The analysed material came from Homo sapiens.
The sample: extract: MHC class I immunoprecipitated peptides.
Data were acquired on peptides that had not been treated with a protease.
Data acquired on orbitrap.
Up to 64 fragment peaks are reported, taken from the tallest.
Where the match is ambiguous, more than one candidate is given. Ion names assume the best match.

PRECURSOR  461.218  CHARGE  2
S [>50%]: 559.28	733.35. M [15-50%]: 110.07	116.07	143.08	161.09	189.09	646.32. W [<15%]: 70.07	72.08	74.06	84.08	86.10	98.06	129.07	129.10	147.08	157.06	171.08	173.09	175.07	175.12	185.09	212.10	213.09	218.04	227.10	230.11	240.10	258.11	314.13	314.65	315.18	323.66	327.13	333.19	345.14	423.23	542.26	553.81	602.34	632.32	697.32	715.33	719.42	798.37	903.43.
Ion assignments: 70.07: imm P | 74.06: imm T | 147.08: internal SS-CO | 157.06: internal SS-H2O | 161.09: a(2) | 171.08: b(2)-H2O | 175.07: internal SS | 175.12: y(1) | 185.09: internal SP | 189.09: b(2) | 227.10: internal PE | 258.11: b(3)-H2O | 314.13: internal SPE | 314.65: y(6)-H2O²⁺ | 315.18: y(3)-H2O | 323.66: y(6)²⁺ | 333.19: y(3) | 345.14: b(4)-H2O | 542.26: y(5)-NH3 | 559.28: y(5) | 646.32: y(6) | 715.33: y(7)-H2O | 733.35: y(7)
Candidates, best first:
  STSSPESAR (confidence 0.99)
Calculated mass: 920.4199 Da
Backbone bonds with an ion: 5 of 8
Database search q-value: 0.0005
Protein match: PACRG-like protein (PACRGL, Q8N7B6)
Residues: 44-52
Precursor neutral mass: 920.421 Da